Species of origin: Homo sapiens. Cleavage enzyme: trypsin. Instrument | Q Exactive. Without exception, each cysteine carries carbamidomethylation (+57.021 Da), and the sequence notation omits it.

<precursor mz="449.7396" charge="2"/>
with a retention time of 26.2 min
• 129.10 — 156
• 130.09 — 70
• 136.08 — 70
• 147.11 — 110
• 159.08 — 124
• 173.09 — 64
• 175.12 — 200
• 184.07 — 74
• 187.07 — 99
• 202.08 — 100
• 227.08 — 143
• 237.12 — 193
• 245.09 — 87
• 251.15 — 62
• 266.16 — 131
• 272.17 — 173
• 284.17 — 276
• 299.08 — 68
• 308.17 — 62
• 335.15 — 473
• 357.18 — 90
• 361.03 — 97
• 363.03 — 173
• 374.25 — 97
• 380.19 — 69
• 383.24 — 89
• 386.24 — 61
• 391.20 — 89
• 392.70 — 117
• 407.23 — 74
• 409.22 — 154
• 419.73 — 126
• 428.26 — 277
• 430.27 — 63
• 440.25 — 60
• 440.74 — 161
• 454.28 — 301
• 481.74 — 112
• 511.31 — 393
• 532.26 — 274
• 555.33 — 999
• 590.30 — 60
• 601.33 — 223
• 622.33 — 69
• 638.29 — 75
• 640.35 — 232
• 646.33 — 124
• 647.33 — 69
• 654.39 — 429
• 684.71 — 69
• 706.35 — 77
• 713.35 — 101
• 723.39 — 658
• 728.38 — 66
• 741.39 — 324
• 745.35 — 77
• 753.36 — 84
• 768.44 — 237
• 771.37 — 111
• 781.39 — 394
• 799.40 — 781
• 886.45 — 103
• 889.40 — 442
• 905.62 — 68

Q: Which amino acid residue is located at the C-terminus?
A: Lysine, i.e. K.

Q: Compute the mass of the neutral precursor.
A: (m/z − 1.00728) × 2 = 897.465 Da.

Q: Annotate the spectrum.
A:
129.10	y(1)-H2O
130.09	y(1)-NH3
147.11	y(1)
227.08	b(2)-H2O
245.09	b(2)
266.16	y(2)-H2O
284.17	y(2)
308.17	int(AVH)
383.24	y(3)
409.22	int(TAVH)
440.74	p-H2O++
454.28	y(4)
555.33	y(5)
654.39	y(6)
768.44	y(7)

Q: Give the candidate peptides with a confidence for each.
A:
  (carb)-SNVTAVHK - probable

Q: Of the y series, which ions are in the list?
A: y1, y2, y3, y4, y5, y6 and y7.

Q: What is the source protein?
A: Isocitrate dehydrogenase [NAD] subunit alpha, mitochondrial (IDH3A, P50213), residues 193 to 200.